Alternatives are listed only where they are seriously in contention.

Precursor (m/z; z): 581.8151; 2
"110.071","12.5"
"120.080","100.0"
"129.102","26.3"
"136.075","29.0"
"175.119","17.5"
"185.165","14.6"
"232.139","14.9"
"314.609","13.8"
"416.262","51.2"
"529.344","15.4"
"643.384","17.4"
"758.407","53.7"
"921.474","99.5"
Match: AGIYDNLALGR, probability 99%
Modifications: none; Calculated monoisotopic mass: 1161.6142 Da; Precursor mass error: +1.2 ppm; Share of listed intensity explained: 64%; Cleavages seen: 7 of 10; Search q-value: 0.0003; Protein match: Chemotaxis protein methyltransferase 1 (cheR1, Q9KQ06); Protein positions: 156-166; Species: Vibrio cholerae; Residues the ladder does not order: A1-I3, A8-L9
Annotation: Imm-Y 136.075; y1 175.119; y2 232.139; y4 416.262; y5 529.344; y6 643.384; y7 758.407; y8 921.474

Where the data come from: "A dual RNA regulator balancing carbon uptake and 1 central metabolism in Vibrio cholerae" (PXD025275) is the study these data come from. Taxon: Vibrio cholerae O1 biovar El Tor str. N16961. Conditions of this sample: material: cell lysate immunoprecipitate; genotype: wild type with empty vector control; treatment: anti-FLAG pull-down; medium: LB; time: mid-log phase. Protein digestion was performed with trypsin. MS2 spectra: HCD, acquired on Q Exactive Plus.